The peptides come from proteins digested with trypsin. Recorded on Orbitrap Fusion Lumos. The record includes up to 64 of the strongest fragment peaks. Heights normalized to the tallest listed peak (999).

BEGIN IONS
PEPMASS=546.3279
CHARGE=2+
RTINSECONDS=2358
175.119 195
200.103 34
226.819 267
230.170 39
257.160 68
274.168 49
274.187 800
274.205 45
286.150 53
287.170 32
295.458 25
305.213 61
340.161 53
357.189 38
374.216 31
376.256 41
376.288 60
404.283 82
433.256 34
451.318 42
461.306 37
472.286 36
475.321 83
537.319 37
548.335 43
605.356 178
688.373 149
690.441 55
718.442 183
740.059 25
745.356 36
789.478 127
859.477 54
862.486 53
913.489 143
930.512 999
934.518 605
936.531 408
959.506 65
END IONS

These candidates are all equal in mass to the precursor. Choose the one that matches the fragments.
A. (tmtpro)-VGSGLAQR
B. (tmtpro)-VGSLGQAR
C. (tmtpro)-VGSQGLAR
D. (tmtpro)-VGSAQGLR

The peptide is (tmtpro)-VGSGLAQR (A).

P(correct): 0.99
Peak assignments: y(1) = 175.12, b(5) = 718.44, b(4) = 605.36, y(7) = 688.37, b(6) = 789.48, b(1) = 404.28, whole tag = 305.21, a(1) = 376.29, a(5) = 690.44, y(2)-17 = 286.15, b(3) = 548.34, y(3)-17 = 357.19, prec-18^2 = 537.32, b(2) = 461.31, y(3) = 374.22